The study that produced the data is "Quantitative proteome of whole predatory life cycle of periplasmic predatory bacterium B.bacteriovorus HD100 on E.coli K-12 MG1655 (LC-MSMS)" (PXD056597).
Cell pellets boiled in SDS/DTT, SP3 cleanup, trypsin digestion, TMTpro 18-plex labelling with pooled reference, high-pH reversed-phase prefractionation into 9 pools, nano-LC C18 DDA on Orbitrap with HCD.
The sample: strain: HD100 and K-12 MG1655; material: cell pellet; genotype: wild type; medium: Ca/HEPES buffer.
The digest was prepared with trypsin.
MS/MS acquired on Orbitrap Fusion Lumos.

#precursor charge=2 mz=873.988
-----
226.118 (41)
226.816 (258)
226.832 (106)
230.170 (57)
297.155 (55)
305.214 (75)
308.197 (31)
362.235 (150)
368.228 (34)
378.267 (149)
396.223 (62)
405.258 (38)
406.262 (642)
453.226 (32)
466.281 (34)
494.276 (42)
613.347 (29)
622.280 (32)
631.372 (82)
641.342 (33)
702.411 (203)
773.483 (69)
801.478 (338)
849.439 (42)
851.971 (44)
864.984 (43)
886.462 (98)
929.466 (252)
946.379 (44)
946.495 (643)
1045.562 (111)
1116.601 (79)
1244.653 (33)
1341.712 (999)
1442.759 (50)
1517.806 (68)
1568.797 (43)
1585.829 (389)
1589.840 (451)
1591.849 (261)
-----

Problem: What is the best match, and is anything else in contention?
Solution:
  (tmtpro)-TPQAVPPIWFMR (confident, 99%)

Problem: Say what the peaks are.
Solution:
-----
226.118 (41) int(PQ)
226.816 (258) ?
226.832 (106) ?
230.170 (57) ?
297.155 (55) int(PQA)
305.214 (75) whole tag
308.197 (31) int(PPI)
362.235 (150) ?
368.228 (34) ?
378.267 (149) a1
396.223 (62) int(PQAV)
405.258 (38) ?
406.262 (642) b1
453.226 (32) y3
466.281 (34) ?
494.276 (42) int(PPIW)
613.347 (29) ?
622.280 (32) y4-NH3
631.372 (82) b3
641.342 (33) int(PPIWF)
702.411 (203) b4
773.483 (69) a5
801.478 (338) b5
849.439 (42) y6
851.971 (44) ?
864.984 (43) precursor-H2O 2+
886.462 (98) ?
929.466 (252) y7-NH3
946.379 (44) ?
946.495 (643) y7
1045.562 (111) y8
1116.601 (79) y9
1244.653 (33) y10
1341.712 (999) y11
1442.759 (50) ?
1517.806 (68) ?
1568.797 (43) ?
1585.829 (389) ?
1589.840 (451) ?
1591.849 (261) ?
-----

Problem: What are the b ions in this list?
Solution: b1, b3, b4 and b5.

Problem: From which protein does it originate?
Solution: uroporphyrinogen decarboxylase (hemE, Q6MHT6), residues 12 to 23.

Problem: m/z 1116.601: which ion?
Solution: The signal at m/z 1116.601 is annotated y9: the last 9 residues (AVPPIWFMR), charge 1+.